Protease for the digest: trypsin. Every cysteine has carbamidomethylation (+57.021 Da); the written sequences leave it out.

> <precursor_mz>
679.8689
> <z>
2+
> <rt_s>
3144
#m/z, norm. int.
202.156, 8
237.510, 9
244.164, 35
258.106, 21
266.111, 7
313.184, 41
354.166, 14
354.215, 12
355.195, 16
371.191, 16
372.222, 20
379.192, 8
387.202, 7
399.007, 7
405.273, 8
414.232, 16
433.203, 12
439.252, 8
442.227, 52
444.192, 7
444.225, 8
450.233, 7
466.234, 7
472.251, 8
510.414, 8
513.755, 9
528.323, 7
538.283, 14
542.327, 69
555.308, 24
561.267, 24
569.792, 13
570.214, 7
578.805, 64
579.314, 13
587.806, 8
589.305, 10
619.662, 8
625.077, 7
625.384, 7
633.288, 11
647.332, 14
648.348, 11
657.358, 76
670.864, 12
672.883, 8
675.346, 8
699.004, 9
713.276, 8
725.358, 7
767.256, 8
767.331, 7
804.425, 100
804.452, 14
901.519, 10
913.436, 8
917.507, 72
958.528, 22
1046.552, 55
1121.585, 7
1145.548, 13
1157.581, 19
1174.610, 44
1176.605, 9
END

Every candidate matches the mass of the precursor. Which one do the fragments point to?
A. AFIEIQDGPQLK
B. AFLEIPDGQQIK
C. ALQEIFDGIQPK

C, i.e. ALQEIFDGIQPK. For the b and y ions, the match counts are 2 for A, 0 for B and 12 for C.

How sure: very high
Ion assignments: 244.16 y2; 258.11 internal QE; 313.18 b3; 355.20 y3-NH3; 371.19 internal LQE; 372.22 y3; 414.23 a4; 433.20 internal IFDG; 442.23 b4; 538.28 b5-NH3; 542.33 y5; 555.31 b5; 578.81 y10-H2O++; 587.81 y10++; 657.36 y6; 670.86 p-H2O++; 804.43 y7; 917.51 y8; 1046.55 y9; 1157.58 y10-NH3; 1174.61 y10